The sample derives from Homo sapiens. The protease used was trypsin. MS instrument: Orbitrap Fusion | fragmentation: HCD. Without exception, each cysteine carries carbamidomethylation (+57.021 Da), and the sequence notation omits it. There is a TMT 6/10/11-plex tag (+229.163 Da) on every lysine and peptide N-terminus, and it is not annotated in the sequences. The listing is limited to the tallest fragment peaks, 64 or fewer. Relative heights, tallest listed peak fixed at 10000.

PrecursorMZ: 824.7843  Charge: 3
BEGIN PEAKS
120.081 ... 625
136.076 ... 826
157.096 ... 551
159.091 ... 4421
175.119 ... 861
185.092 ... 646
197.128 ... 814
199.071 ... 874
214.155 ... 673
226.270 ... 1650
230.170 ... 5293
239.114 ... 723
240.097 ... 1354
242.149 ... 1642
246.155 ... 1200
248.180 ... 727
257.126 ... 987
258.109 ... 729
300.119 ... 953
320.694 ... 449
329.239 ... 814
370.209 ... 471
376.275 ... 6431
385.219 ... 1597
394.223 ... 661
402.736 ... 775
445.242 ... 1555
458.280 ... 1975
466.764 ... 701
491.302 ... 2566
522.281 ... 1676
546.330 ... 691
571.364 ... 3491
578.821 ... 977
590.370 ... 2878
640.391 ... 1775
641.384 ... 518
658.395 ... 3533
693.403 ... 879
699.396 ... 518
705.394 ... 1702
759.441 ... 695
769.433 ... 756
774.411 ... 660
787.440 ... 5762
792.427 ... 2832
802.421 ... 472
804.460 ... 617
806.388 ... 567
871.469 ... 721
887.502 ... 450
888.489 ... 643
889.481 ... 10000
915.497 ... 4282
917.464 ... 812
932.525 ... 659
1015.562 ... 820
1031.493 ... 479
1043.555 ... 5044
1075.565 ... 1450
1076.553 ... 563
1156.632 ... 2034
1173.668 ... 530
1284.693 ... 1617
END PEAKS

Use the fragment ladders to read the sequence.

Neutral precursor mass: 2471.331 Da, from m/z 824.7843 at charge 3+.

y series | from C-terminus | start H2O + H+ (19.018):
y1 376.275: +357.257 = K(+229.16)
y2 491.302: +115.027 = D
y3 590.370: +99.068 = V
y4 705.394: +115.024 = D
y5 792.427: +87.033 = S
y6 889.481: +97.054 = P
y7 1075.565: +186.084 = W
What remains between the final y ion and the whole peptide (MH+)? 1396.77 = a stretch of undetermined residues

For the b series, read from the N-terminus and start from a proton (1.007):
b1 329.239: +328.232 = V with the terminal +229.16
b2 458.280: +129.041 = E
b3 571.364: +113.084 = L/I
b4 658.395: +87.031 = S
b5 787.440: +129.045 = E
b6 915.497: +128.057 = Q
b7 1043.555: +128.058 = Q
b8 1156.632: +113.077 = L/I
b9 1284.693: +128.061 = Q

Across the two ladders, b 1284.693 to the complement of y 1075.565: 113.09 = L/I

Record: peptide VELSEQQLQLWPSDVDK, matched; mass 2471.331 Da, calculated. The ladders do not distinguish L from I.

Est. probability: 99%
Labelled peaks: 157.10 [int PS-CO], 159.09 [imm. W], 185.09 [int PS], 214.16 [int QL-CO], 230.17 [tag ion], 240.10 [int EQ-H2O], 242.15 [int QL], 246.16 [y2++], 257.13 [int QQ], 258.11 [int EQ], 300.12 [int PSD], 329.24 [b1], 370.21 [int QQL], 376.28 [y1], 445.24 [y6++], 458.28 [b2], 491.30 [y2], 571.36 [b3], 590.37 [y3], 640.39 [b4-H2O], 658.40 [b4], 705.39 [y4], 759.44 [a5], 769.43 [b5-H2O], 774.41 [y5-H2O], 787.44 [b5], 792.43 [y5], 871.47 [y6-H2O], 887.50 [a6], 889.48 [y6], 915.50 [b6], 1015.56 [a7], 1043.56 [b7], 1075.57 [y7], 1156.63 [b8], 1284.69 [b9]